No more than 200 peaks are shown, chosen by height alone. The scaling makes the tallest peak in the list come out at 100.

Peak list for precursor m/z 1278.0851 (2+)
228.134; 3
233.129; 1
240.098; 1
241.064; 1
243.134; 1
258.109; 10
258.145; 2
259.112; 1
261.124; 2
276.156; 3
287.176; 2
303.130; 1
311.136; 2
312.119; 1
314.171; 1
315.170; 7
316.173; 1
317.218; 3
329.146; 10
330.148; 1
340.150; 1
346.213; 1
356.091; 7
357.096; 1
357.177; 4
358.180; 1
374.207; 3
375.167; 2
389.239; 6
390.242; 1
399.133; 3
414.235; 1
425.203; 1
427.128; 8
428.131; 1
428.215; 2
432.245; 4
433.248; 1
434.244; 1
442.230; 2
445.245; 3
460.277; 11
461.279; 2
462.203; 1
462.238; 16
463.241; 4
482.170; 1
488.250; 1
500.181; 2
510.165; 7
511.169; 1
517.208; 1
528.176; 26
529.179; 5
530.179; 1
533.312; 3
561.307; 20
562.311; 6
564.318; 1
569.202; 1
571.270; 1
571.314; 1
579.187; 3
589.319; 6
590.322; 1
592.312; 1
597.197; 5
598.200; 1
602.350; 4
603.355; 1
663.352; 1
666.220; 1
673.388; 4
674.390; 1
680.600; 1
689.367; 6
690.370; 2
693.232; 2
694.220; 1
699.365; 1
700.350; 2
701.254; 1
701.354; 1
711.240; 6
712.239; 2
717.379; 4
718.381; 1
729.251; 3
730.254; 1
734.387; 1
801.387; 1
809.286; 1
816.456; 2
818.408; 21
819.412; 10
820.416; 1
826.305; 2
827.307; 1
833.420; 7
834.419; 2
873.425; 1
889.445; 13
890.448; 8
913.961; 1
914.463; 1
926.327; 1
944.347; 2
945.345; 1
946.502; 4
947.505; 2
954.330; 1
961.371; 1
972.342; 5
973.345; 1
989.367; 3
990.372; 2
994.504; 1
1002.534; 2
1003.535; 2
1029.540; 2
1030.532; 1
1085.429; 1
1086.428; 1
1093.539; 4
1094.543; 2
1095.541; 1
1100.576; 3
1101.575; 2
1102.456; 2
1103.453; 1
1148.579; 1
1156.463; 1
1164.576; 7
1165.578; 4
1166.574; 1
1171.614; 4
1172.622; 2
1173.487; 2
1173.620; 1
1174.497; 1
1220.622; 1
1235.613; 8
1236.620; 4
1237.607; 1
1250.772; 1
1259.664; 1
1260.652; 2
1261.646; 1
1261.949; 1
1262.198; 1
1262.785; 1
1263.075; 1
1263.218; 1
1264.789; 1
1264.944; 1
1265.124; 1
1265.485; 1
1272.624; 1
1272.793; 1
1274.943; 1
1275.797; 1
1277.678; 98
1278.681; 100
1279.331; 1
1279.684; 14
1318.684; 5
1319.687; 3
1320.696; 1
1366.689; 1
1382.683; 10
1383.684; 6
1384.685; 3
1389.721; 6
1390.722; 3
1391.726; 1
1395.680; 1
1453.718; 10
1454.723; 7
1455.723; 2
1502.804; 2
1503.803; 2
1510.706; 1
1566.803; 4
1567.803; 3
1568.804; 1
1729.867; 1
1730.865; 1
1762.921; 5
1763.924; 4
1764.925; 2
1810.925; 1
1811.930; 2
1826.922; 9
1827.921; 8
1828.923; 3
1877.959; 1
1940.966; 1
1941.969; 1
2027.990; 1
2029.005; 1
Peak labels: 317.218: y3 | 432.245: y4 | 602.350: y6 | 673.388: y7 | 833.420: y8 | 946.502: y9 | 1093.539: y10 | 1164.576: y11 | 1235.613: y12 | 1382.683: y13 | 1453.718: y14 | 1566.803: y15 | 1729.867: y16 | 1826.922: y17 | 913.961: y17(2+) | 1940.966: y18 | 2027.990: y19 | 241.064: b2 | 356.091: b3 | 427.128: b4 | 528.176: b5 | 729.251: b7 | 826.305: b8 | 989.367: b9 | 1102.456: b10 | 1173.487: b11 | 414.235: y4-H2O | 1029.540: y10-CH4SO | 1100.576: y11-CH4SO | 1171.614: y12-CH4SO | 1318.684: y13-CH4SO | 1389.721: y14-CH4SO | 1502.804: y15-CH4SO | 1762.921: y17-CH4SO | 510.165: b5-H2O | 597.197: b6-H2O | 711.240: b7-H2O | 972.342: b9-NH3 | 1085.429: b10-NH3 | 1156.463: b11-NH3 | 399.133: a4 | 500.181: a5 | 701.254: a7 | 961.371: a9 | 233.129: internal-PY-CO | 261.124: internal-PY | 303.130: internal-TSN | 357.177: internal-AGID | 374.207: internal-PYL | 375.167: internal-NPY | 445.245: internal-PYLA | 488.250: internal-NPYL | 592.312: internal-PYLAF | 663.352: internal-PYLAFA | 357.096: b3 M+1 | 358.180: internal-AGID M+1 | 428.131: b4 M+1 | 433.248: y4 M+1 | 511.169: b5-H2O M+1 | 529.179: b5 M+1 | 530.179: b5 M+2 | 598.200: b6-H2O M+1 | 603.355: y6 M+1 | 674.390: y7 M+1 | 712.239: b7-H2O M+1 | 730.254: b7 M+1 | 827.307: b8 M+1 | 834.419: y8 M+1 | 914.463: y17(2+) M+1 | 947.505: y9 M+1 | 973.345: b9-NH3 M+1 | 990.372: b9 M+1 | 1086.428: b10-NH3 M+1 | 1094.543: y10 M+1 | 1095.541: y10 M+2 | 1101.575: y11-CH4SO M+1 | 1103.453: b10 M+1 | 1165.578: y11 M+1 | 1166.574: y11 M+2 | 1172.622: y12-CH4SO M+1 | 1173.620: y12-CH4SO M+2 | 1174.497: b11 M+1 | 1236.620: y12 M+1 | 1319.687: y13-CH4SO M+1 | 1320.696: y13-CH4SO M+2 | 1383.684: y13 M+1 | 1384.685: y13 M+2 | 1390.722: y14-CH4SO M+1 | 1391.726: y14-CH4SO M+2 | 1454.723: y14 M+1 | 1455.723: y14 M+2 | 1503.803: y15-CH4SO M+1 | 1567.803: y15 M+1 | 1568.804: y15 M+2 | 1730.865: y16 M+1 | 1763.924: y17-CH4SO M+1 | 1764.925: y17-CH4SO M+2 | 1827.921: y17 M+1 | 1828.923: y17 M+2 | 1941.969: y18 M+1 | 2029.005: y19 M+1
Potential peptides:
* C(pyrocam)PDATSNPYLAFAAM(ox)LC(cam)AGIDGIK, probability 75%
Measured neutral mass: 2554.156 Da

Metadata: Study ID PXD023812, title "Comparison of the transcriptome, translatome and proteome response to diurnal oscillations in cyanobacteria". The sample was taken from Synechocystis sp. PCC 6803 substr. GT-I. Sample conditions: strain: PCC 6803 substrain GT-I; material: cells; medium: BG-11; setting: turbidostat photobioreactor, artificial day-night light regime, 7% CO2. Cleaved with trypsin. Spectra were acquired by HCD fragmentation; the instrument was Q Exactive HF.